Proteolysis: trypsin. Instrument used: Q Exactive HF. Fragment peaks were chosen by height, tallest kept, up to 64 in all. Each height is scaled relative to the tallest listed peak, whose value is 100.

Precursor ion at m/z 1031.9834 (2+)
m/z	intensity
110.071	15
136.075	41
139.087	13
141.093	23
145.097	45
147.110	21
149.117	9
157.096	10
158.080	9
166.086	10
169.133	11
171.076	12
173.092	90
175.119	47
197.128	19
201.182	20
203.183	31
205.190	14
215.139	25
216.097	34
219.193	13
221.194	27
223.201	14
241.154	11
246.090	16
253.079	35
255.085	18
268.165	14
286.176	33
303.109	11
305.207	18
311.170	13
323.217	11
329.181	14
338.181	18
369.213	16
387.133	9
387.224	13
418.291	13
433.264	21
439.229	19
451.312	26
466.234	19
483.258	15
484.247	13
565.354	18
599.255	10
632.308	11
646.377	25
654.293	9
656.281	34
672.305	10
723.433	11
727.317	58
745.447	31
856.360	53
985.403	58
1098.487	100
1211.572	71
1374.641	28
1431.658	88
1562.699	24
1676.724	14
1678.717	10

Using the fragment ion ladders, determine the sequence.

With a charge of 2+, the precursor at m/z 1031.9834 amounts to 2061.952 Da as a neutral molecule.

Reading from the C-terminal end, the y series starts at water plus a proton (19.018):
y1 175.119: +156.101 = R
y2 338.181: +163.062 = Y
y3 439.229: +101.048 = T
y4 599.255: +160.026 = C(+57.02)
y5 656.281: +57.026 = G
y6 727.317: +71.036 = A
y7 856.360: +129.043 = E
y8 985.403: +129.043 = E
y9 1098.487: +113.084 = L/I
y10 1211.572: +113.085 = L/I
y11 1374.641: +163.069 = Y
y12 1431.658: +57.017 = G
y13 1562.699: +131.041 = M
y14 1676.724: +114.025 = N
How far from the last y ion to MH+? 386.24 = a gap, left open

b series, N-terminal residue first, counted from a proton (1.007):
b2 173.092: +172.085 = a gap (could be A + T, in either order)
b3 286.176: +113.084 = L/I
b4 387.224: +101.048 = T
b6 632.308: +245.084 = a gap (could be M + N, in either order)

Partial sequence: <gap 172.085>LTNMGYLLEEAGC(cam)TYR. I and L are not distinguished.

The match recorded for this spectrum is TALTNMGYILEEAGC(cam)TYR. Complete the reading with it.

The gap of 172.085 is TA, calculated 172.085.
Peptide mass: 2061.950 Da (calculated).

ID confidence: high
Peaks accounted for: 136.08 is imm(Y), 145.10 is a2, 173.09 is b2, 175.12 is y1, 197.13 is int LT-H2O, 215.14 is int LT, 216.10 is int TN, 246.09 is int NM, 268.17 is b3-H2O, 286.18 is b3, 311.17 is int LTN-H2O, 329.18 is int LTN, 338.18 is y2, 369.21 is b4-H2O, 387.22 is b4, 439.23 is y3, 483.26 is b5-H2O, 599.26 is y4, 632.31 is b6, 656.28 is y5, 672.31 is b7-NH3, 727.32 is y6, 856.36 is y7, 985.40 is y8, 1098.49 is y9, 1211.57 is y10, 1374.64 is y11, 1431.66 is y12, 1562.70 is y13, 1676.72 is y14